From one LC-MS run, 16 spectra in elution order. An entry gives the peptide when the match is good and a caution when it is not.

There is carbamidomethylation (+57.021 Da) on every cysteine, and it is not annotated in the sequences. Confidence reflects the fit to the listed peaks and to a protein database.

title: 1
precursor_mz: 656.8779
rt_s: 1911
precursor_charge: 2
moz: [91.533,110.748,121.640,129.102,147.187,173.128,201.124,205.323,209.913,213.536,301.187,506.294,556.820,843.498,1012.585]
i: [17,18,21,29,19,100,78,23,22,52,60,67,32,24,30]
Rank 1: TVTPAK[+42.0106]AVTTPGK
Confidence in the match: 90%
Modified residues: acetylation on K6
Share of listed intensity explained: 71%
Protein's organism: Homo sapiens
Marked peaks: y1-H2O 129.102; a2 173.128; b2 201.124; y3 301.187; y10^2 506.294; y11^2 556.820; y8 843.498; b10 1012.585

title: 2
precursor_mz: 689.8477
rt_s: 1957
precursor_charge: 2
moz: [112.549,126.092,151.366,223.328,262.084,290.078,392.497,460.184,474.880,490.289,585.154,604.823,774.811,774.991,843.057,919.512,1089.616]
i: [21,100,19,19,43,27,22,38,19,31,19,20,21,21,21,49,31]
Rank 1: CEK[+42.0106]GTTAVLTEK
Confidence in the match: 90%
Modified residues: acetylation on K3
Share of listed intensity explained: 61%
Protein's organism: Homo sapiens
Marked peaks: Imm-K(ac)-NH3 126.092; a2 262.084; b2 290.078; b3 460.184; y4 490.289; y9 919.512; y10 1089.616

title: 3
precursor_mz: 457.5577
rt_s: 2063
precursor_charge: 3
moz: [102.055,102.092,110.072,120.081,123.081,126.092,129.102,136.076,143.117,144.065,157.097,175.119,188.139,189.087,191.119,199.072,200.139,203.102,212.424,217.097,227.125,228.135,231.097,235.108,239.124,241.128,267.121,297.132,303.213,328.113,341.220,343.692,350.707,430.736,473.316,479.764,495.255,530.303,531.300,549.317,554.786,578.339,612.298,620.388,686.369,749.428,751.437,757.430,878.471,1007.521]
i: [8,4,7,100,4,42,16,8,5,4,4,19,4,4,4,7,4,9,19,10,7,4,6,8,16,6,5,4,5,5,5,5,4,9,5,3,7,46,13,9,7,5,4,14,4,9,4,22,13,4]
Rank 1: FDTEEEFK[+42.0106]KR
Confidence in the match: 95%
Modified residues: acetylation on K8
Share of listed intensity explained: 48%
Protein's organism: Homo sapiens
Marked peaks: Imm-E 102.055; Imm-F 120.081; Imm-K(ac)-NH3 126.092; Imm-K(ac) 143.117; y1 175.119; a2 235.108; y2 303.213; y6-H2O^2 430.736; y3 473.316; y7-H2O^2 495.255; y8^2 554.786; y9^2 612.298; y4 620.388; y5 749.428; y6 878.471; y7 1007.521

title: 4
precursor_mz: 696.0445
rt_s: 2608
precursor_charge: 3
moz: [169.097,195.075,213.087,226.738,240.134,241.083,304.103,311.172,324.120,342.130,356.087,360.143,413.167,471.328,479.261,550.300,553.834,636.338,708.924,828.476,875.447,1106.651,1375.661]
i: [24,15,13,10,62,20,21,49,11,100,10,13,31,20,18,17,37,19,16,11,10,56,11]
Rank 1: [+42.0106]-SETAPAAPAAAPPAEK[+42.0106]APVKK
Confidence in the match: 85%
Modified residues: acetylation on the N-terminus and acetylation on K16
Share of listed intensity explained: 80%
Protein's organism: Homo sapiens
Marked peaks: AP internal 169.097; APA internal 240.134; b2-H2O 241.083; APAA internal 311.172; b3-H2O 342.130; b3 360.143; b4-H2O 413.167; y4 471.328; PAAPAA internal 479.261; y10^2 553.834; PPAEK[+42.0106]A internal 636.338; y14^2 708.924; y17^2 828.476; y10 1106.651

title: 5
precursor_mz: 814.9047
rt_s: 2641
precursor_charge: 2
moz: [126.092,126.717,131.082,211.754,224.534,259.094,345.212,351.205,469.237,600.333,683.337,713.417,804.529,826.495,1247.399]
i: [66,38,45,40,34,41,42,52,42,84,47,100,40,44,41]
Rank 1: SAEEEAADLPTK[+42.0106]PTK
Confidence in the match: 60%
Marked peaks: Imm-K(ac)-NH3 126.092; a2 131.082; y3 345.212; y6 713.417; y7 826.495

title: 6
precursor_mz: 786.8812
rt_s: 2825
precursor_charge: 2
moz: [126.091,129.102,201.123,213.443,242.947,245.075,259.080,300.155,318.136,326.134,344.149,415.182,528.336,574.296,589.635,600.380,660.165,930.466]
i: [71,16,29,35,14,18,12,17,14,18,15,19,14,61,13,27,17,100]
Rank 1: EVDEK[+42.0106]PASTPWGSK
Confidence in the match: 60%
Marked peaks: Imm-K(ac)-NH3 126.091; y1-H2O 129.102; a2 201.123; DE internal 245.075; EK[+42.0106] internal 300.155; b3-H2O 326.134; b3 344.149; DEK[+42.0106] internal 415.182; y5 574.296; y9 930.466

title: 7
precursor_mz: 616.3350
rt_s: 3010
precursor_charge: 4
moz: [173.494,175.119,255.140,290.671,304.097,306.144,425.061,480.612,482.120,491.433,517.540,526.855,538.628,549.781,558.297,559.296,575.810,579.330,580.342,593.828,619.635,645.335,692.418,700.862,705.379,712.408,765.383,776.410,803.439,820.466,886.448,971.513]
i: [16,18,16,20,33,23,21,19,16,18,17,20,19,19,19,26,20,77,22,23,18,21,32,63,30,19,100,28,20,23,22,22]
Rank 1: HRPRPYPPNVGEEIQIGHIPR
Confidence in the match: 90%
Modified residues: none
Share of listed intensity explained: 38%
Protein's organism: Homo sapiens
Marked peaks: y1 175.119; b9-NH3^2 549.781; b9^2 558.297; y5 579.330; y6 692.418; b12^2 700.862; b13^2 765.383

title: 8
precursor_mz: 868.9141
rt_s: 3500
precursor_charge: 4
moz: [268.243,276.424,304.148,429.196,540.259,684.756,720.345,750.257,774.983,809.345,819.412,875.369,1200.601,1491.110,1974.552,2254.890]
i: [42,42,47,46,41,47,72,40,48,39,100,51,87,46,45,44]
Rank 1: HGMTLTSM[+15.9949]YQNSNIQIHHYPNGIVTVNCAR
Confidence in the match: 55%
Marked peaks: b5 540.259; y6 720.345; y7 819.412; b8 875.369; y11 1200.601

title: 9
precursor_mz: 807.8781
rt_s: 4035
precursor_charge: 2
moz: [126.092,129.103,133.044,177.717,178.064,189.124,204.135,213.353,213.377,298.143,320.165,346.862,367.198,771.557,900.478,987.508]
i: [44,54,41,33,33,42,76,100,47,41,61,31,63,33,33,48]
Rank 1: [-17.0265]-QEVCQSYK[+42.0106]SLYGK
Confidence in the match: 90%
Modified residues: cyclisation to pyroglutamate on the N-terminus and acetylation on K8
Share of listed intensity explained: 46%
Protein's organism: Homo sapiens
Marked peaks: Imm-K(ac)-NH3 126.092; y1-H2O 129.103; Imm-C(cam) 133.044; y2 204.135; y3 367.198; y7 900.478; y8 987.508

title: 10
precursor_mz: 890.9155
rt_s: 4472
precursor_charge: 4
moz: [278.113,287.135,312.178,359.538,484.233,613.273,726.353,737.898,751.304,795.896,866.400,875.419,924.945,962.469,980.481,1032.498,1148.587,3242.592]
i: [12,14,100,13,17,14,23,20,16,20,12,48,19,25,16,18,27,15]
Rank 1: TGGAYGEDLGADYNLSQVCDGK[+42.0106]VSVHVIEGDHR
Confidence in the match: 90%
Modified residues: acetylation on K22
Share of listed intensity explained: 89%
Protein's organism: Homo sapiens
Marked peaks: YN internal 278.113; b4 287.135; y2 312.178; y4 484.233; y5 613.273; y6 726.353; y13^2 737.898; b8 751.304; y15-H2O^2 866.400; y15^2 875.419; y16^2 924.945; y8 962.469; y17-NH3^2 980.481; y18^2 1032.498; y10 1148.587

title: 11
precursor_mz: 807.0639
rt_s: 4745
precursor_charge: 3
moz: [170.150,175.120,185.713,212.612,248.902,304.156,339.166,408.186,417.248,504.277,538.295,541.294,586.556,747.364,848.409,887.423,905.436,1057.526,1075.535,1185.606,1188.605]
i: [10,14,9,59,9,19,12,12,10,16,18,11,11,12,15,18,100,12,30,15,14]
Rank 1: QVQSLTCEVDALK[+42.0106]GTNESLER
Confidence in the match: 90%
Modified residues: acetylation on K13
Share of listed intensity explained: 68%
Protein's organism: Homo sapiens
Marked peaks: y1 175.120; y2 304.156; b3-NH3 339.166; y3 417.248; y4 504.277; b5-H2O 538.295; y6 747.364; y7 848.409; y8-H2O 887.423; y8 905.436; y9-H2O 1057.526; y9 1075.535; y10 1188.605

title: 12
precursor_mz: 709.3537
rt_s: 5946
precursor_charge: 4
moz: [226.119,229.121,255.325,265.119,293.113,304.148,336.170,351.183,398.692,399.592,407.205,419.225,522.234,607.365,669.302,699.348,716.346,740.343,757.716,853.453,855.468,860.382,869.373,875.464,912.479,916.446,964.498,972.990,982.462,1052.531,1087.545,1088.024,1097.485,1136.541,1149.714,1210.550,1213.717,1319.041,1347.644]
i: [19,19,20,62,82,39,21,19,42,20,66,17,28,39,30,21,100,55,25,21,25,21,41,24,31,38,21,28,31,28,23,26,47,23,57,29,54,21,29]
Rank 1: GIYETPAGTILYHAHLDIEAFTMDR
Confidence in the match: 90%
Modified residues: none
Share of listed intensity explained: 29%
Protein's organism: Homo sapiens
Marked peaks: PAG internal 226.119; y4 522.234; y5 669.302; y6 740.343; y20^3 757.716; y7 869.373; y15^2 916.446; y16^2 972.990; y8 982.462; y19^2 1087.545; y9 1097.485; y11 1347.644

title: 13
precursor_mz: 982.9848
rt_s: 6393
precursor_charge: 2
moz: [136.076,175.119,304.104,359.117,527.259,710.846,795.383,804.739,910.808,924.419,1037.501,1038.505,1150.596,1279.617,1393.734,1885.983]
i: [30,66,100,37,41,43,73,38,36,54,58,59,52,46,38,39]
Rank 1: TLNDELEIIEGMK[+42.0106]FDR
Confidence in the match: 90%
Modified residues: acetylation on K13
Share of listed intensity explained: 55%
Protein's organism: Homo sapiens
Marked peaks: y1 175.119; NDE internal 359.117; y6 795.383; y7 924.419; y8 1037.501; y8 iso1 1038.505; y9 1150.596; y10 1279.617

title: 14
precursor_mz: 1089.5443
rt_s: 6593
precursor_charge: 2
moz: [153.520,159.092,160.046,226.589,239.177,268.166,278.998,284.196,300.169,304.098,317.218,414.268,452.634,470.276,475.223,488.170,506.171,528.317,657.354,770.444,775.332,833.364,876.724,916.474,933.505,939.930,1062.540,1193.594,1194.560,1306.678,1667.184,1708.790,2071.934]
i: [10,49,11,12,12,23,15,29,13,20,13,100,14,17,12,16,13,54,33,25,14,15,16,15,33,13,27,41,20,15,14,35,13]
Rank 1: GIIWGEDTLMEYLENPK[+42.0106]K
Confidence in the match: 95%
Modified residues: acetylation on K17
Share of listed intensity explained: 70%
Protein's organism: Homo sapiens
Marked peaks: Imm-W 159.092; PK[+42.0106] internal 268.166; b3 284.196; IW internal 300.169; y2 317.218; y3 414.268; b4 470.276; TLME internal 475.223; y4 528.317; y5 657.354; y6 770.444; y7-NH3 916.474; y7 933.505; y8 1062.540; y9 1193.594; y10 1306.678; y14 1708.790

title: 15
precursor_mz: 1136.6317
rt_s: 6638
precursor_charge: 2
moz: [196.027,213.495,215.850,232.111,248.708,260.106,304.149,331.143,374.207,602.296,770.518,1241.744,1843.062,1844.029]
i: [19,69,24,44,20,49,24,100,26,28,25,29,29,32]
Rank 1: CVAVGPGGYAVVVCIGQIVLLK
Confidence in the match: 60%
Marked peaks: a2 232.111; b2 260.106; b3 331.143; y7 770.518; y11 1241.744; y18 1843.062

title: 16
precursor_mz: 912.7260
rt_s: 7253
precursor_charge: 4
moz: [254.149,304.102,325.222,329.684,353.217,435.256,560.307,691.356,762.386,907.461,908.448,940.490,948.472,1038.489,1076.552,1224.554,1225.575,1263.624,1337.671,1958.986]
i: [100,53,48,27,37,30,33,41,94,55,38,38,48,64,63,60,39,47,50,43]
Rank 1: ALEQGHTVAMWIPGVVPLSSLAQWGASVAMQAVSR
Confidence in the match: 60%
Marked peaks: PGV internal 254.149; PGVV internal 353.217; y5 560.307; y6 691.356; y7 762.386; b9 907.461; p-NH3^4 908.448; y9 948.472; b10 1038.489; y11 1076.552; b11 1224.554; b12 1337.671; y19 1958.986

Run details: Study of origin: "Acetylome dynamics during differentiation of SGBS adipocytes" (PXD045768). The sample was obtained from Homo sapiens. Experimental condition: strain: SGBS; material: differentiating adipocytes (cells); treatment: adipogenic differentiation; extract: acetyl-lysine immunoaffinity enriched peptides. Enzymatic digestion was performed using trypsin. The data come from Q Exactive HF.